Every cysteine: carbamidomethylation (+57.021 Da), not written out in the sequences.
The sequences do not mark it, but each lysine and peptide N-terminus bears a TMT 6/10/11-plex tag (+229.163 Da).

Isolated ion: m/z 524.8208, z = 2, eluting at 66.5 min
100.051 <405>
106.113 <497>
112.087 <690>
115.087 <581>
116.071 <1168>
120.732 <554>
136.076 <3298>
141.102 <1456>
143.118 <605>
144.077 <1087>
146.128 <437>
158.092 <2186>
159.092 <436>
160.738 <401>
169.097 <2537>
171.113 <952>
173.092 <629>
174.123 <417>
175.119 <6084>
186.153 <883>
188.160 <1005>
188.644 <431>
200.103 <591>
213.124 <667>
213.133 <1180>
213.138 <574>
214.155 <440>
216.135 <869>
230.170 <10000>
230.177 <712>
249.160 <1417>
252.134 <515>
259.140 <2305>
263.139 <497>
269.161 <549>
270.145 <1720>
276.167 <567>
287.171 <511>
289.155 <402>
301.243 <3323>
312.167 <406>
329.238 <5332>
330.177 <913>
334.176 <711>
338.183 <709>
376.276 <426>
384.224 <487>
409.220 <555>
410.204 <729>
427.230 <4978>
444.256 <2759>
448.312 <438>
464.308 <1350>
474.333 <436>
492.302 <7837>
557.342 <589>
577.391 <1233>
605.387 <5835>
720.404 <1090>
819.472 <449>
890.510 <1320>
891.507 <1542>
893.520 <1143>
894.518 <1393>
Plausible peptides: {"VYIPATR": 0.99}
Monoisotopic mass: 1047.6280 Da
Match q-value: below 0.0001
From protein: DNA polymerase epsilon subunit 2 (PolE2, Q9VRQ7)
Protein positions: 507-513
Organism: Drosophila melanogaster
Precursor neutral mass: 1047.627 Da
Stretches of unproven order: P4-A5
Fragment matches:
100.051 <405> = n/a
106.113 <497> = n/a
112.087 <690> = imm(R-NH3)
115.087 <581> = n/a
116.071 <1168> = n/a
120.732 <554> = n/a
136.076 <3298> = imm(Y)
141.102 <1456> = internal PA-CO
143.118 <605> = n/a
144.077 <1087> = n/a
146.128 <437> = n/a
158.092 <2186> = y1-NH3
159.092 <436> = n/a
160.738 <401> = n/a
169.097 <2537> = internal PA
171.113 <952> = n/a
173.092 <629> = internal AT
174.123 <417> = n/a
175.119 <6084> = y1
186.153 <883> = n/a
188.160 <1005> = n/a
188.644 <431> = n/a
200.103 <591> = n/a
213.124 <667> = n/a
213.133 <1180> = n/a
213.138 <574> = n/a
214.155 <440> = n/a
216.135 <869> = n/a
230.170 <10000> = tag ion
230.177 <712> = n/a
249.160 <1417> = n/a
252.134 <515> = internal PAT-H2O
259.140 <2305> = y2-NH3
263.139 <497> = n/a
269.161 <549> = n/a
270.145 <1720> = internal PAT
276.167 <567> = y2
287.171 <511> = n/a
289.155 <402> = n/a
301.243 <3323> = a1
312.167 <406> = n/a
329.238 <5332> = b1
330.177 <913> = y3-NH3
334.176 <711> = n/a
338.183 <709> = n/a
376.276 <426> = n/a
384.224 <487> = n/a
409.220 <555> = n/a
410.204 <729> = n/a
427.230 <4978> = y4-NH3
444.256 <2759> = y4
448.312 <438> = n/a
464.308 <1350> = a2
474.333 <436> = n/a
492.302 <7837> = b2
557.342 <589> = y5
577.391 <1233> = a3
605.387 <5835> = b3
720.404 <1090> = y6
819.472 <449> = n/a
890.510 <1320> = n/a
891.507 <1542> = n/a
893.520 <1143> = n/a
894.518 <1393> = n/a

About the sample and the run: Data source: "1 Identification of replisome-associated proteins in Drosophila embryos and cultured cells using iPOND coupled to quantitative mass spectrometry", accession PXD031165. Derived from Drosophila melanogaster. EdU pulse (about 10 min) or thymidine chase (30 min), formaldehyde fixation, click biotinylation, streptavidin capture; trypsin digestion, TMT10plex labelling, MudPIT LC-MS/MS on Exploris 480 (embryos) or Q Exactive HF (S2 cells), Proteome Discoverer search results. Sample details: material: whole embryos; time: 3-5 h after egg laying (post-MZT); extract: iPOND streptavidin pull-down of EdU-labelled nascent chromatin; multiplexed conditions: EdU pulse and thymidine chase replicates. Digestion of the proteins employed trypsin. Which fragmentation method? HCD.